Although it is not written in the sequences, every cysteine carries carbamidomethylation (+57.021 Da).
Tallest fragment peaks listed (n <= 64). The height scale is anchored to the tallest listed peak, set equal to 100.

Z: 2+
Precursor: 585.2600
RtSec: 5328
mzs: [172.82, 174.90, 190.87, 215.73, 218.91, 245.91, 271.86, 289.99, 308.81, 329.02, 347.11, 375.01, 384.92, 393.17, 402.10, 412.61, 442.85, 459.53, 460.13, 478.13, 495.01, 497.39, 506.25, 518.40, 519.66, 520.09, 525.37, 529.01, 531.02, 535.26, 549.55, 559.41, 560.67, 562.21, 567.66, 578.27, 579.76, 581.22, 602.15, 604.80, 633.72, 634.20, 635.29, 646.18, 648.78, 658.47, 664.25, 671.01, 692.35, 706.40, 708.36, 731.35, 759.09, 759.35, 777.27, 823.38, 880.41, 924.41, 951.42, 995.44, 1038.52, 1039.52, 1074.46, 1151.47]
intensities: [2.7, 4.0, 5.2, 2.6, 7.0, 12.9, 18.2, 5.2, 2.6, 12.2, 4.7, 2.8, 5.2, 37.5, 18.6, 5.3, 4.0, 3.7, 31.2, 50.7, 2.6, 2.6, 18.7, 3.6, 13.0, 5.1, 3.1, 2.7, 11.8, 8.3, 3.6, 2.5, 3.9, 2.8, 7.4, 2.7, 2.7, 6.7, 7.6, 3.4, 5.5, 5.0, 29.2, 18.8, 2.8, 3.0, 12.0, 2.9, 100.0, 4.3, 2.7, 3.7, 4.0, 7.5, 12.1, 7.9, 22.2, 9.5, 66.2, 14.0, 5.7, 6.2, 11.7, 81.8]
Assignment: MSAGMGELFAR - firm
PTMs: none
Elemental formula: C49H80N14O15S2
Calculated mass: 1168.5369 Da
Intensity explained: 62%
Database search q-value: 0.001
Protein: MvhD6: methyl-viologen-reducing hydrogenase, delta subunit (mvhD6, K0NHG8)
Precursor neutral mass: 1168.505 Da
Order not fixed by the main ion series: none
Identified fragments: b2 218.91, b3 289.99, b4-H2O 329.02, b4 347.11, y3 393.17, b5-H2O 460.13, b5 478.13, y4 506.25, y10 2+ 519.66, b6 535.26, y5 635.29, b7-H2O 646.18, b7 664.25, y6 692.35, b8-H2O 759.35, b8 777.27, y7 823.38, y8 880.41, b9 924.41, y9 951.42, b10 995.44, y10 1038.52

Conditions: Biological source: Desulfobacula toluolica Tol2. Conditions of this sample: strain: Tol2; material: cells. Peptides were generated by digestion with trypsin. The instrument was Bruker Daltonics amaZon series. Fragment tolerance: 0.5 m/z.